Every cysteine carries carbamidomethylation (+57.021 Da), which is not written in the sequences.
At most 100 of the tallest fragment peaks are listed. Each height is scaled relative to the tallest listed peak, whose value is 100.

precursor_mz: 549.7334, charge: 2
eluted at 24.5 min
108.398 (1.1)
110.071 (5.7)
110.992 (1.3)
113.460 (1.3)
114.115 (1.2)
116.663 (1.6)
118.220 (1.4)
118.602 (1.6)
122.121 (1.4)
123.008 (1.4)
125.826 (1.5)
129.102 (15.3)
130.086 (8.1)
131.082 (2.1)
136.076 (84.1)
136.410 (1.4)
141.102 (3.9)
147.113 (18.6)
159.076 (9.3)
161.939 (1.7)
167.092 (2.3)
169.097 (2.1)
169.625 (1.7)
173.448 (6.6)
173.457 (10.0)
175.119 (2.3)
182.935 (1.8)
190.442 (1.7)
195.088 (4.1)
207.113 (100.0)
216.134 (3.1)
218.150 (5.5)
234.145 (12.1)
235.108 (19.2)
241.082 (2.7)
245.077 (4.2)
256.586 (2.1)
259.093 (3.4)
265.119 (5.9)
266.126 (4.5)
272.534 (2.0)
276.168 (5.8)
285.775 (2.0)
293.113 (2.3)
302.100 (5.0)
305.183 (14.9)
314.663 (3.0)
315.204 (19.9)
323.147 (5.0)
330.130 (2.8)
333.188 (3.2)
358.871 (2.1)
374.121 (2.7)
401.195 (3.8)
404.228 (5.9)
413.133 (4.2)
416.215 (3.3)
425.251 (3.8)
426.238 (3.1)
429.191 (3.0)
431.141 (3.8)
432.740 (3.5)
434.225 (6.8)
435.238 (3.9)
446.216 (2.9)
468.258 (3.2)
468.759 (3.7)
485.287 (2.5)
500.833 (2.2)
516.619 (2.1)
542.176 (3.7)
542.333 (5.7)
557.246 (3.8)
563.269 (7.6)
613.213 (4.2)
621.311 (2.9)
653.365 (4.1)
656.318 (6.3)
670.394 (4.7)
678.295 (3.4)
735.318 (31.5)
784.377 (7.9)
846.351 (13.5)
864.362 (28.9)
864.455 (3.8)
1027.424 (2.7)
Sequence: AYEGDEEASK
Confidence in the match: 0.99
Mods: none
Calculated monoisotopic mass: 1097.4513 Da
Bonds covered: 9 of 9
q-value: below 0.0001
Protein match: RNA polymerase sigma factor SigA (rpoD, D5RBS4)
Organism: Fusobacterium nucleatum
Measured neutral mass: 1097.452 Da
Fragment annotation:
129.10: y1-18
130.09: y1-17
131.08: internal-AS-28
136.08: immonium Y
147.11: y1
159.08: internal-AS
207.11: a2
216.13: y2-18
234.15: y2
235.11: b2
241.08: internal-EE-18
245.08: internal-DE
259.09: internal-EE
265.12: internal-YE-28
293.11: internal-YE
302.10: internal-EGD
305.18: y3
330.13: internal-EEA
374.12: internal-DEE
416.22: y4-18
431.14: internal-EGDE
434.23: y4
563.27: y5
678.30: y6
735.32: y7
846.35: y8-18
864.36: y8
1027.42: y9
Looks chimeric with: YAGHQVQPAK, charge 2, m/z 549.79; its peaks: y2 218.15, y3 315.20, b4 429.19, y5 542.33, b5 557.25, b6 656.32, y6 670.39, b7 784.38

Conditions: Species sampled: Fusobacterium nucleatum subsp. nucleatum ATCC 23726. Sample conditions: strain: ATCC 23726; material: cells; genome: NZ_CP028109.1. Protease used: trypsin. Fragment spectra were generated by HCD and measured on Orbitrap Fusion.